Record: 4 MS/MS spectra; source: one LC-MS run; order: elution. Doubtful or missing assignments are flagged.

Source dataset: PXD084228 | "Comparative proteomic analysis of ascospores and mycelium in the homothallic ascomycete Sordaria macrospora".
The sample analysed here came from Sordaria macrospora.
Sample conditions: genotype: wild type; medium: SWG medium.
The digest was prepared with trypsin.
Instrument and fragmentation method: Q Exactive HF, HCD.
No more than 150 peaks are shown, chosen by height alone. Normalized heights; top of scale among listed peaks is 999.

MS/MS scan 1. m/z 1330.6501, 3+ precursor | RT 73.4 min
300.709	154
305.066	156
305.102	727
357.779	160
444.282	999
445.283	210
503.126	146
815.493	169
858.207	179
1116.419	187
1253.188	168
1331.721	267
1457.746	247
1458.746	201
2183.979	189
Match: ADEGAEYDQHIEINLNELEPHINGPFTPDLATPISK at M+2
Estimated probability: 0.40
Alternatives: ADEGAEYDQHIEINLNELEPHIN[Deamidated]GPFTPDLATPISK at M+1 (0.10); ADEGAEYDQHIEINLN[Deamidated]ELEPHINGPFTPDLATPISK at M+1 (0.05)
Either deamidation, or the instrument picked a heavier isotope.
Fragment matches for the leading candidate: 444.282: y4 | 1457.746: y14 | 445.283: y4 M+1 | 1458.746: y14 M+1 | 2183.979: b19 | 1116.419: b10

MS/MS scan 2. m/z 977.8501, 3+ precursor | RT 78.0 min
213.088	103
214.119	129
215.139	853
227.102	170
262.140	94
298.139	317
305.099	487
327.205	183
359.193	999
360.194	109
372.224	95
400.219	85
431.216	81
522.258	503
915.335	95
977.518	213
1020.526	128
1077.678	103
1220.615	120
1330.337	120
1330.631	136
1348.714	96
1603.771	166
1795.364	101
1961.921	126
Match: TIESVNVIISTYFDKSLGDVQVYPDK at M+1
Estimated probability: 0.85
Alternatives: n/a
Fragment matches: 359.193: y3 | 215.139: b2 | 522.258: y4 | 327.205: internal NVI | 214.119: internal VN | 1220.615: y11 | 360.194: internal VYP | 213.088: internal PD | 1348.714: y12 | 262.140: y2 | 400.219: internal SVNV | 431.216: b4

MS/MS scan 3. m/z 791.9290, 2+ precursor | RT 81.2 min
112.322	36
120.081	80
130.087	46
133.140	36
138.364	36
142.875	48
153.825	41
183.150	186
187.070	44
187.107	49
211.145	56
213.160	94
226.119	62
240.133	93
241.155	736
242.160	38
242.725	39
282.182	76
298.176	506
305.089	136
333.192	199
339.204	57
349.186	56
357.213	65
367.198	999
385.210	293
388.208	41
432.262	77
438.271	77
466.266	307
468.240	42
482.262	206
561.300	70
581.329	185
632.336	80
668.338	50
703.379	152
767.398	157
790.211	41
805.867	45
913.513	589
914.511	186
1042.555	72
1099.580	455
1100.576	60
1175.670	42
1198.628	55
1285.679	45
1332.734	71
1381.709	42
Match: [Formyl]-VLGSVGEPIAAEVWK
Estimated probability: 0.90
Alternatives: n/a
Fragment matches: 367.198: b4-H2O | 241.155: b2 | 913.513: y8 | 298.176: b3 | 1099.580: y10 | 466.266: b5-H2O | 385.210: b4 | 482.262: internal PIAAE | 333.192: y2 | 914.511: y8 M+1 | 183.150: internal PI-CO | 581.329: internal PIAAEV | 767.398: b8 | 703.379: y6 | 213.160: a2 | 632.336: y5 | 432.262: y3 | 282.182: internal PIA | 1042.555: y9 | 561.300: y4 | 357.213: a4 | 1100.576: y10 M+1 | 211.145: internal PI | 187.107: internal SV | 130.087: y1-NH3 | 1285.679: y12 | 187.070: internal GE | 242.160: b2 M+1

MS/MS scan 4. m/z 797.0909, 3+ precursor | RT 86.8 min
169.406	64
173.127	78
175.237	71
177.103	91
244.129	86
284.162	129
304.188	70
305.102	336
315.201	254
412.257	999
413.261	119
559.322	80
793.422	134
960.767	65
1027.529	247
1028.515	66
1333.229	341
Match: GLSISM[Oxidation]LSSGVSLLYASFFPPAK at M+1
Estimated probability: 0.60
Alternatives: n/a
Fragment matches: 412.257: y4 | 315.201: y3 | 1027.529: y9 | 793.422: y7 | 413.261: y4 M+1 | 244.129: internal SGV | 559.322: y5